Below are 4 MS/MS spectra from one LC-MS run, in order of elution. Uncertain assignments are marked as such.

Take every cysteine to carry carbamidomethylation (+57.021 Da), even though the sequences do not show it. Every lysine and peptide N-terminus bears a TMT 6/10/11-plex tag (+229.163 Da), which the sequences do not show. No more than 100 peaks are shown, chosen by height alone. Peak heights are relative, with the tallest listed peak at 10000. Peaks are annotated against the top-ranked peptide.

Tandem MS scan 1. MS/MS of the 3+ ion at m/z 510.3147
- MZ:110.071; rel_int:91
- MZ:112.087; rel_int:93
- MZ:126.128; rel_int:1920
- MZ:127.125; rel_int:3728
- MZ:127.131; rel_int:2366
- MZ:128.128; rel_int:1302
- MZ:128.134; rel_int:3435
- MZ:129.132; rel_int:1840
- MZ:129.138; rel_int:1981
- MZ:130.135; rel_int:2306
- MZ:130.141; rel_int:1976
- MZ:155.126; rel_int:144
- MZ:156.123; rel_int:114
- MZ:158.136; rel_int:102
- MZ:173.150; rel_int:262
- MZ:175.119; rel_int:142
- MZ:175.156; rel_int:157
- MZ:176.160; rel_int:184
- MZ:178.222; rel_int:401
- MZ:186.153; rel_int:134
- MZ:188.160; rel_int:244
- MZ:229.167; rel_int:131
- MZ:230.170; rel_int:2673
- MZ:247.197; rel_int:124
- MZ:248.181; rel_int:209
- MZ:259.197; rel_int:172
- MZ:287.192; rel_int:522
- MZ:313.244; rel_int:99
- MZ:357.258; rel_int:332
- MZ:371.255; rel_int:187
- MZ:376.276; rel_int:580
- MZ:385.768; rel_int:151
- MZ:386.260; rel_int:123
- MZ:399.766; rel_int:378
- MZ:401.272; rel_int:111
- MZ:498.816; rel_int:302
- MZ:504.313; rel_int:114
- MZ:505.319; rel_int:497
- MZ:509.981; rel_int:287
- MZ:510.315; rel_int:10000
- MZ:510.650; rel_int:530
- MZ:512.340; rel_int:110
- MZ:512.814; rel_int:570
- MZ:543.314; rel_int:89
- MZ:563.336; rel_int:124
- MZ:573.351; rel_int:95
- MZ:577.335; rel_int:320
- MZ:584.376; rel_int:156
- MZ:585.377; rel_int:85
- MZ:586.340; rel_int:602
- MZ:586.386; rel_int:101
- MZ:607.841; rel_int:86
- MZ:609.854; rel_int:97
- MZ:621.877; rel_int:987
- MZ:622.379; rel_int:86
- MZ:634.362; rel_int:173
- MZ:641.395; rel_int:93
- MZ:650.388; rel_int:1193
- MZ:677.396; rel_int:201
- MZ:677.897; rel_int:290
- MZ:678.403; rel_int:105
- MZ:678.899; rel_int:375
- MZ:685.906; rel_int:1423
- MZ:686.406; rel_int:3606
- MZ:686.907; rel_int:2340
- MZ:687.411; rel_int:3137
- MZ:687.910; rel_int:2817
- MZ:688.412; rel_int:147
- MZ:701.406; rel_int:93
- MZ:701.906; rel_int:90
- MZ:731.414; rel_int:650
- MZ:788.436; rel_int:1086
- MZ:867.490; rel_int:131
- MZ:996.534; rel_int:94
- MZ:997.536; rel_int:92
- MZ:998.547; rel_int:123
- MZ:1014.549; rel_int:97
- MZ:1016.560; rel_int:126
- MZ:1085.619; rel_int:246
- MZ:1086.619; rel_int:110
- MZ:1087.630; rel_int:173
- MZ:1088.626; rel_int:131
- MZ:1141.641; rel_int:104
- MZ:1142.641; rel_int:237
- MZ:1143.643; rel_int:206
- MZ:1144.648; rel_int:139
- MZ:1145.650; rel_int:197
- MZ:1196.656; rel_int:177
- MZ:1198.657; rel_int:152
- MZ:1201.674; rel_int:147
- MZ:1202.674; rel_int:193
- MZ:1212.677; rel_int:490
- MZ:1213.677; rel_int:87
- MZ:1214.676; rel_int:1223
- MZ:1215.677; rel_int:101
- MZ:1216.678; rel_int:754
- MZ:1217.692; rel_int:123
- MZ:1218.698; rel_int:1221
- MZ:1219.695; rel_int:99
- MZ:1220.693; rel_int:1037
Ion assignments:
mz,ion
376.276,y1
505.319,y2
634.362,y3
731.414,y4
788.436,y5
573.351,y6(2+)
621.877,y7(2+)
287.192,b1
371.255,b3(2+)
399.766,b4(2+)
512.814,b6(2+)
577.335,b7(2+)
259.197,a1
504.313,parent-H2O(3+)
510.315,parent(3+)
512.340,PKG internal
230.170,cleaved tag
126.128,reporter ion
127.125,reporter ion
127.131,reporter ion
128.128,reporter ion
128.134,reporter ion
129.132,reporter ion
129.138,reporter ion
130.135,reporter ion
130.141,reporter ion
510.650,parent(3+) 13C
622.379,y7(2+) 13C
Match: GPKGPEEK - confident, 99%
Taxon: Mus musculus

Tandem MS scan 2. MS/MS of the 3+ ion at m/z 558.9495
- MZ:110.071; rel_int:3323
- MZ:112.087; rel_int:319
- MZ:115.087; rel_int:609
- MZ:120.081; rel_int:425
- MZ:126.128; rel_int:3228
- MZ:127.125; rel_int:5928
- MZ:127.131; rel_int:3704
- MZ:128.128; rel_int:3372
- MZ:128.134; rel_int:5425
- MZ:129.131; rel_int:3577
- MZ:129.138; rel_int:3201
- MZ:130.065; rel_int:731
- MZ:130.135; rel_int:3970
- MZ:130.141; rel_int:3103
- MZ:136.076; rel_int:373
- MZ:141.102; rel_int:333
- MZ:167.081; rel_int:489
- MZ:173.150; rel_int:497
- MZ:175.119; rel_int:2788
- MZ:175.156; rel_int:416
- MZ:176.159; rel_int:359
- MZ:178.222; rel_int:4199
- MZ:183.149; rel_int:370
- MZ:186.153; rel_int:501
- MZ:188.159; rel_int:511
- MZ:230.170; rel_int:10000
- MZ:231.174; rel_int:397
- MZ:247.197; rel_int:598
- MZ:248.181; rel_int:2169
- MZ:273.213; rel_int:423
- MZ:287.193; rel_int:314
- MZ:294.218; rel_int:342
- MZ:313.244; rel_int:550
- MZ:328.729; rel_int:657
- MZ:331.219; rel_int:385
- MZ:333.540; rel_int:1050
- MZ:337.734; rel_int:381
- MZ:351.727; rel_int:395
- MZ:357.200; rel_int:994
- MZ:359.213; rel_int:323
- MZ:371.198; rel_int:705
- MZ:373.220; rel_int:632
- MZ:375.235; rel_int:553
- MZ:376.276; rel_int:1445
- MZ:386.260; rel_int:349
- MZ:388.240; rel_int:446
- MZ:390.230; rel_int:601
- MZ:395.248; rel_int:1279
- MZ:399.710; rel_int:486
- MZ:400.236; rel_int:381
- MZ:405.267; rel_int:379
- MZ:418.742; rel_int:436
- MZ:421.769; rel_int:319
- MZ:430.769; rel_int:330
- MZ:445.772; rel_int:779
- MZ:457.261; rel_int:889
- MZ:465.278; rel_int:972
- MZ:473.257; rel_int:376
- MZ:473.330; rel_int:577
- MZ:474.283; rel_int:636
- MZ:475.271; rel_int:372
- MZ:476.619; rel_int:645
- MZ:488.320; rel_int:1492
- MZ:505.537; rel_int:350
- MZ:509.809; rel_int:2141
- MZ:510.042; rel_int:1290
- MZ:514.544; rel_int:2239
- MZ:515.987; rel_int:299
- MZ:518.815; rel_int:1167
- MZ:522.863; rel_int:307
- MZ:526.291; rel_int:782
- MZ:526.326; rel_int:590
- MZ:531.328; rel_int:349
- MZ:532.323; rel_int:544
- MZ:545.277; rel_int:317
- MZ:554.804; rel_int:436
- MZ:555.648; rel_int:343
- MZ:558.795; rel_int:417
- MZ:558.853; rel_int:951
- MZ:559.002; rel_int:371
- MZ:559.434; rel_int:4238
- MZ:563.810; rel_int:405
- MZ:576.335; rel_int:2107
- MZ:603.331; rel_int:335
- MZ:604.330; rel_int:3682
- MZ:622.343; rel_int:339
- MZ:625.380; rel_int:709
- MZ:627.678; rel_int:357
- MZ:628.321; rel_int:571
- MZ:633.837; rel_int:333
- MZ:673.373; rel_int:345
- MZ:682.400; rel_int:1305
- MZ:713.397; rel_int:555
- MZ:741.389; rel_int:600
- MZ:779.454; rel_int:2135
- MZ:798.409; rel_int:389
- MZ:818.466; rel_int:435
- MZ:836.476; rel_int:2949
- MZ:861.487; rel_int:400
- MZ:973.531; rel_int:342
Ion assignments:
mz,ion
175.119,y1
375.235,y3
488.320,y4
625.380,y5
682.400,y6
779.454,y7
390.230,y7(2+)
836.476,y8
418.742,y8(2+)
973.531,y9
331.219,b1
388.240,b2
818.466,y8-H2O
457.261,b3-H3PO4
604.330,b4-H3PO4
741.389,b5-H3PO4
371.198,b5-H3PO4(2+)
798.409,b6-H3PO4
399.710,b6-H3PO4(2+)
545.277,b9-H3PO4(2+)
526.291,parent-H3PO4(3+)
110.071,imm(H)
112.087,imm(R-NH3)
120.081,imm(F)
230.170,cleaved tag
126.128,reporter ion
127.125,reporter ion
127.131,reporter ion
128.128,reporter ion
128.134,reporter ion
129.131,reporter ion
129.138,reporter ion
130.135,reporter ion
130.141,reporter ion
231.174,cleaved tag 13C
Match: TGS(+79.97)FHGPGHLSLR - confident, 99%
Taxon: Mus musculus

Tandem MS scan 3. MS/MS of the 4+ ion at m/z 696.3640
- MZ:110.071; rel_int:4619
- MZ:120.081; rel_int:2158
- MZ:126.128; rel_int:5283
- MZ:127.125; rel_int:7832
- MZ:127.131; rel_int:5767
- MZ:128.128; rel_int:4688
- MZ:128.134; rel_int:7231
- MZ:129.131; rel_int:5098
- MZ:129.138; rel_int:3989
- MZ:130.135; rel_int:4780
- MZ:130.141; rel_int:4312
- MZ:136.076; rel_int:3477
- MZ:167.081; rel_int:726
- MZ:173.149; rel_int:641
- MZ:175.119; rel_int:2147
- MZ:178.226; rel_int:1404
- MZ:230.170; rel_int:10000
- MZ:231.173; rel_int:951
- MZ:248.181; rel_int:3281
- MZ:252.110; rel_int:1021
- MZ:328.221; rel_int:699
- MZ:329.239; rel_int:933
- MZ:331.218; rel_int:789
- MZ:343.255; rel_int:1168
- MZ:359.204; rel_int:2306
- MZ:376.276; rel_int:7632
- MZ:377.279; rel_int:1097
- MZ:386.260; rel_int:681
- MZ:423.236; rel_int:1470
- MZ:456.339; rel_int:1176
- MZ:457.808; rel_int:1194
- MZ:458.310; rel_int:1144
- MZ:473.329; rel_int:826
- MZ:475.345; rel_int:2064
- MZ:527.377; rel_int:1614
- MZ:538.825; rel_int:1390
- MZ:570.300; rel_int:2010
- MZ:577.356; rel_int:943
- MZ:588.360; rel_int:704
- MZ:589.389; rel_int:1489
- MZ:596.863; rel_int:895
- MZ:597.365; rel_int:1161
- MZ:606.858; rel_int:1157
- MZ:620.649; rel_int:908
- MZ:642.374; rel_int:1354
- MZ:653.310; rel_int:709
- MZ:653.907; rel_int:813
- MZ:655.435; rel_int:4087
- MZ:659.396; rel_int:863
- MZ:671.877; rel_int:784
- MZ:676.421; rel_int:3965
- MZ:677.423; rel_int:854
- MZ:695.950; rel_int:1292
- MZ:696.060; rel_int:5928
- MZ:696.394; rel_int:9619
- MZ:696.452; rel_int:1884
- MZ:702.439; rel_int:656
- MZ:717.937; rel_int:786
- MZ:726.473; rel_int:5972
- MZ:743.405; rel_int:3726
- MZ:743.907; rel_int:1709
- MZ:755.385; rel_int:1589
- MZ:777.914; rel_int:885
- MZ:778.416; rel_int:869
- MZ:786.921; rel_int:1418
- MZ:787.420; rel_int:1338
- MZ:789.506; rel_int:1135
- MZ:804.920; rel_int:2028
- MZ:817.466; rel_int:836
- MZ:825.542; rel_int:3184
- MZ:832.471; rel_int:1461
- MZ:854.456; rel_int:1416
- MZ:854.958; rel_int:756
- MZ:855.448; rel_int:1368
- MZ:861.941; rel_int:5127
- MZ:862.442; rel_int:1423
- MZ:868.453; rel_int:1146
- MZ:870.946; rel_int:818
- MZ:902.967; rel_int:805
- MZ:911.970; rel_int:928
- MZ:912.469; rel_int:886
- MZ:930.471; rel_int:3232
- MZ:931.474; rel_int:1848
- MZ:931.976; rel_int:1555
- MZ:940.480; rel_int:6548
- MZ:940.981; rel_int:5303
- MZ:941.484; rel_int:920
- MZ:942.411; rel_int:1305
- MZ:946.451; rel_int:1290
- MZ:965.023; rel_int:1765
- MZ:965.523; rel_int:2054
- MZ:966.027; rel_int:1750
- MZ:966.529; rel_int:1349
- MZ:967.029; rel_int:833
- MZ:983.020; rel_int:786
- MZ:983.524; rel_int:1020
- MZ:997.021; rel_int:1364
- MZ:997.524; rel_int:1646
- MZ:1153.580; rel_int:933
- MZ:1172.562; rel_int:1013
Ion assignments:
mz,ion
175.119,y1
359.204,y3
653.310,y17(3+)
343.255,b1
456.339,b2
527.377,b3
655.435,b4
726.473,b5
825.542,b6
538.825,b8(2+)
588.360,b9(2+)
570.300,y6-H3PO4
942.411,y9-H3PO4
755.385,y14-H3PO4(2+)
804.920,y15-H3PO4(2+)
861.941,y16-H3PO4(2+)
930.471,y17-H3PO4(2+)
671.877,parent-H3PO4(4+)
110.071,imm(H)
230.170,cleaved tag
126.128,reporter ion
127.125,reporter ion
127.131,reporter ion
128.128,reporter ion
128.134,reporter ion
129.131,reporter ion
129.138,reporter ion
130.135,reporter ion
130.141,reporter ion
231.173,cleaved tag 13C
862.442,y16-H3PO4(2+) 13C
Match: LLAQAVHNVNLALRPCDAAS(+79.97)PSR - confident, 98%
Taxon: Mus musculus

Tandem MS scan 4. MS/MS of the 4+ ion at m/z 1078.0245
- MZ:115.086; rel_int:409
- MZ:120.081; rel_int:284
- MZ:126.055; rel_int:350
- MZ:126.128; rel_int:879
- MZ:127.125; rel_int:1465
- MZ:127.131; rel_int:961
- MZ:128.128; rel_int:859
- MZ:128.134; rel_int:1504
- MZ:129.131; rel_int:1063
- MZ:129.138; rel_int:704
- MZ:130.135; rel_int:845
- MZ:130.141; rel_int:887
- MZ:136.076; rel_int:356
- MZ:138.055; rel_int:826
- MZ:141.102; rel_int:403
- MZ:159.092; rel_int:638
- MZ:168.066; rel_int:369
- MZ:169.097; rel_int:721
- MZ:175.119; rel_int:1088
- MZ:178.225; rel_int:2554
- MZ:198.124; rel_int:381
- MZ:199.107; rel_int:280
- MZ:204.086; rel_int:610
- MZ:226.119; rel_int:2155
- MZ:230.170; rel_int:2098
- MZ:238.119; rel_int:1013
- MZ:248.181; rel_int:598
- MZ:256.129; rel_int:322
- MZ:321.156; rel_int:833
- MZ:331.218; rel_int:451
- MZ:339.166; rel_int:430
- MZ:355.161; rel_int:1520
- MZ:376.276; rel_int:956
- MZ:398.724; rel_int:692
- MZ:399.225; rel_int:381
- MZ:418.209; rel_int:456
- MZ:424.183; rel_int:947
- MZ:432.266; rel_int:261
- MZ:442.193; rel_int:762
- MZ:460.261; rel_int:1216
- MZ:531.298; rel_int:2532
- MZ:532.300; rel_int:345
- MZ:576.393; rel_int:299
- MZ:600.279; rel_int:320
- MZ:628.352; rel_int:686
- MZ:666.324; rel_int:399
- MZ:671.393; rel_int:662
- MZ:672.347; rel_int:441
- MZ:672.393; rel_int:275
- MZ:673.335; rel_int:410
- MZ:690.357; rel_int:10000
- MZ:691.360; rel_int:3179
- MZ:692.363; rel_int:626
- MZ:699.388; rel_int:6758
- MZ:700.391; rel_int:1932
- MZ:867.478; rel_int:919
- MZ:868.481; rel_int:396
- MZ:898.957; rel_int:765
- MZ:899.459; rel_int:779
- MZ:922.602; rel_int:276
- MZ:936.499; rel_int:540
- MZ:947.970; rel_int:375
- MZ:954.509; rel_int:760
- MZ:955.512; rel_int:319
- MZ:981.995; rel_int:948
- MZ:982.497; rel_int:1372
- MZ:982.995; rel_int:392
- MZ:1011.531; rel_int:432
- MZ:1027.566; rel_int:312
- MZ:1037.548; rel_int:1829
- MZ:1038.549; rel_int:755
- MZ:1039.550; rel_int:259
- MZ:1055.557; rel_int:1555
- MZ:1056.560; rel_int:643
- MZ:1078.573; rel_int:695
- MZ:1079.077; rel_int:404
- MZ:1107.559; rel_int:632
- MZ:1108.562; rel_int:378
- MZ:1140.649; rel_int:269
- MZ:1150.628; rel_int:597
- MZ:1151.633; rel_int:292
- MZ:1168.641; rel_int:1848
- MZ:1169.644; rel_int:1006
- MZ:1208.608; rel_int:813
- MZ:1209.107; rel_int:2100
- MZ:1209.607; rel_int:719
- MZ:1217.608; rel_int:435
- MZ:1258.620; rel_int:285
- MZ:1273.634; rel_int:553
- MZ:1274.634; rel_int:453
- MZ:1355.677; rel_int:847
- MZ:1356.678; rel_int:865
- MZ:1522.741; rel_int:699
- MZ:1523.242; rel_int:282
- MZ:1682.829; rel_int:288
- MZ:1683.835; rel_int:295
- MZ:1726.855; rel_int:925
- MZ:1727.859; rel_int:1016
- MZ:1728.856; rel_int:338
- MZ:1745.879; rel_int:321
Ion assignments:
mz,ion
175.119,y1
690.357,y6
1258.620,y11
1355.677,y12
898.957,y16(2+)
331.218,b1
460.261,b2
531.298,b3
628.352,b4
699.388,b5
867.478,b7
954.509,b8
1055.557,b9
1168.641,b10
672.347,y6-H2O
673.335,y6-NH3
1682.829,y15-NH3
981.995,y18-H3PO4(2+)
1208.608,y23-H3PO4(2+)
936.499,b8-H2O
1037.548,b9-H2O
1150.628,b10-H2O
432.266,a2
671.393,a5
1027.566,a9
1140.649,a10
141.102,AP-CO internal
169.097,AP internal
198.124,PQ-CO internal
199.107,PT internal
226.119,PQ internal
238.119,PAS-H2O internal
256.129,PAS internal
355.161,PQE internal
399.225,STIP internal
442.193,PQES internal
666.324,PPWAVD internal
120.081,imm(F)
159.092,imm(W)
230.170,cleaved tag
126.128,reporter ion
127.125,reporter ion
127.131,reporter ion
128.128,reporter ion
128.134,reporter ion
129.131,reporter ion
129.138,reporter ion
130.135,reporter ion
130.141,reporter ion
532.300,b3 13C
672.393,a5 13C
691.360,y6 13C
692.363,y6 13C2
700.391,b5 13C
868.481,b7 13C
899.459,y16(2+) 13C
955.512,b8 13C
982.497,y18-H3PO4(2+) 13C
982.995,y18-H3PO4(2+) 13C2
1038.549,b9-H2O 13C
1039.550,b9-H2O 13C2
1056.560,b9 13C
1151.633,b10-H2O 13C
1169.644,b10 13C
1209.107,y23-H3PO4(2+) 13C
1209.607,y23-H3PO4(2+) 13C2
1356.678,y12 13C
1683.835,y15-NH3 13C
Match: TEAPAPASTIPQESWPGPTTPS(+79.97)PTSRPPWAVDPAFAER - leaning, 70% / TEAPAPASTIPQESWPGPTT(+79.97)PSPTSRPPWAVDPAFAER - doubtful, 20% / TEAPAPASTIPQESWPGPT(+79.97)TPSPTSRPPWAVDPAFAER - doubtful, 5%
The doubt is over which residue is modified.
Taxon: Mus musculus

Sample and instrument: Biological source: Mus musculus. Phosphoproteomic comparison of IRE1 knockout mouse embryonic fibroblasts with knockout cells re-expressing HA-tagged IRE1, grown in 25 mM glucose medium. Biological replicates of both genotypes were TMT-labelled, pooled and analysed in a single multiplexed run after phosphopeptide enrichment. Sample conditions: strain: mouse embryonic fibroblasts; material: cells; medium: 25 mM glucose medium; extract: Fe-NTA phosphopeptide enrichment; mixed genotypes: IRE1 knockout and IRE1 knockout with IRE1-HA re-expression. Cleaved with trypsin. MS/MS on Orbitrap Fusion Lumos, fragmentation by HCD.